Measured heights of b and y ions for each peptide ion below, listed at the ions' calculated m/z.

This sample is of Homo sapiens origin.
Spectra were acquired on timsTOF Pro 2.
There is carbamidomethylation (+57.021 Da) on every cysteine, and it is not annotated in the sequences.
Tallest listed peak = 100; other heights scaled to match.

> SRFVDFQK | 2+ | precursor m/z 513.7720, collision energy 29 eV
x = 244.140 ab = 10 ann = b2
x = 275.171 ab = 26 ann = y2
x = 391.209 ab = 7 ann = b3
x = 422.240 ab = 22 ann = y3
x = 490.277 ab = 23 ann = b4
x = 537.267 ab = 10 ann = y4
x = 605.304 ab = 100 ann = b5
x = 636.335 ab = 7 ann = y5
x = 752.373 ab = 72 ann = b6
x = 783.404 ab = 11 ann = y6
x = 880.431 ab = 37 ann = b7

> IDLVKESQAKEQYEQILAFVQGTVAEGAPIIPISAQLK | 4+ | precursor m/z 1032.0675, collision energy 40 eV
x = 378.734 ab = 78 ann = y7++
x = 540.345 ab = 84 ann = y10++
x = 575.863 ab = 60 ann = y11++
x = 685.370 ab = 22 ann = b12++
x = 704.414 ab = 28 ann = y14++
x = 753.948 ab = 18 ann = y15++
x = 756.461 ab = 75 ann = y7
x = 766.901 ab = 40 ann = b13++
x = 831.423 ab = 41 ann = b14++
x = 869.545 ab = 43 ann = y8
x = 913.499 ab = 45 ann = b8
x = 946.546 ab = 31 ann = y19++
x = 951.994 ab = 49 ann = b16++
x = 982.630 ab = 40 ann = y9
x = 1008.536 ab = 38 ann = b17++
x = 1044.055 ab = 45 ann = b18++
x = 1079.682 ab = 100 ann = y10
x = 1112.141 ab = 45 ann = y22++
x = 1117.589 ab = 45 ann = b19++
x = 1150.719 ab = 28 ann = y11
x = 1167.123 ab = 26 ann = b20++
x = 1207.741 ab = 55 ann = y12
x = 1231.152 ab = 52 ann = b21++
x = 1259.663 ab = 38 ann = b22++
x = 1310.187 ab = 35 ann = b23++
x = 1336.783 ab = 40 ann = y13
x = 1359.721 ab = 35 ann = b24++
x = 1395.240 ab = 51 ann = b25++
x = 1407.821 ab = 20 ann = y14
x = 1523.790 ab = 38 ann = b28++

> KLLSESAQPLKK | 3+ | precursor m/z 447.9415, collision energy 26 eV
x = 275.208 ab = 73 ann = y2
x = 355.270 ab = 91 ann = b3
x = 386.240 ab = 91 ann = y7++
x = 485.345 ab = 100 ann = y4
x = 571.345 ab = 67 ann = b5
x = 613.403 ab = 70 ann = y5
x = 658.377 ab = 45 ann = b6
x = 684.440 ab = 19 ann = y6
x = 729.414 ab = 64 ann = b7
x = 900.515 ab = 60 ann = y8
x = 987.547 ab = 50 ann = y9

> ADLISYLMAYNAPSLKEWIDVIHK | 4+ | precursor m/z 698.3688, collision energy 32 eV
x = 300.155 ab = 99 ann = b3
x = 397.256 ab = 100 ann = y3
x = 413.239 ab = 78 ann = b4
x = 496.324 ab = 31 ann = y4
x = 520.282 ab = 95 ann = y8++
x = 584.330 ab = 62 ann = y9++
x = 663.335 ab = 64 ann = b6
x = 684.388 ab = 38 ann = y11++
x = 732.914 ab = 73 ann = y12++
x = 768.433 ab = 73 ann = y13++
x = 776.419 ab = 45 ann = b7
x = 825.454 ab = 62 ann = y14++
x = 906.986 ab = 52 ann = y15++
x = 942.504 ab = 98 ann = y16++
x = 978.496 ab = 46 ann = b9
x = 1008.025 ab = 68 ann = y17++
x = 1039.557 ab = 42 ann = y8
x = 1064.567 ab = 62 ann = y18++
x = 1167.652 ab = 78 ann = y9

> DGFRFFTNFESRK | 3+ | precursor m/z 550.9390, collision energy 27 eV
x = 303.214 ab = 40 ann = y2
x = 312.150 ab = 41 ann = b5++
x = 320.124 ab = 27 ann = b3
x = 333.682 ab = 46 ann = y5++
x = 385.685 ab = 46 ann = b6++
x = 390.246 ab = 73 ann = y3
x = 390.704 ab = 40 ann = y6++
x = 436.208 ab = 54 ann = b7++
x = 441.227 ab = 33 ann = y7++
x = 476.225 ab = 45 ann = b4
x = 493.230 ab = 39 ann = b8++
x = 514.762 ab = 36 ann = y8++
x = 519.289 ab = 100 ann = y4
x = 566.764 ab = 43 ann = b9++
x = 588.296 ab = 41 ann = y9++
x = 623.294 ab = 27 ann = b5
x = 631.285 ab = 23 ann = b10++
x = 666.346 ab = 47 ann = y10++
x = 666.357 ab = 57 ann = y5
x = 739.881 ab = 36 ann = y11++
x = 752.852 ab = 37 ann = b12++
x = 768.391 ab = 38 ann = y12++
x = 770.362 ab = 68 ann = b6
x = 780.400 ab = 40 ann = y6
x = 871.410 ab = 25 ann = b7
x = 881.448 ab = 35 ann = y7
x = 985.453 ab = 25 ann = b8
x = 1132.521 ab = 13 ann = b9

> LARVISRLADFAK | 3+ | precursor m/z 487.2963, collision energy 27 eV
x = 320.711 ab = 17 ann = b6++
x = 341.230 ab = 11 ann = b3
x = 365.218 ab = 22 ann = y3
x = 398.761 ab = 27 ann = b7++
x = 440.298 ab = 16 ann = b4
x = 480.245 ab = 22 ann = y4
x = 490.822 ab = 22 ann = b9++
x = 548.335 ab = 100 ann = b10++
x = 551.282 ab = 10 ann = y5
x = 553.382 ab = 15 ann = b5
x = 560.330 ab = 23 ann = y10++
x = 621.870 ab = 63 ann = b11++
x = 640.414 ab = 15 ann = b6
x = 657.388 ab = 41 ann = b12++
x = 664.366 ab = 17 ann = y6
x = 1020.584 ab = 13 ann = y9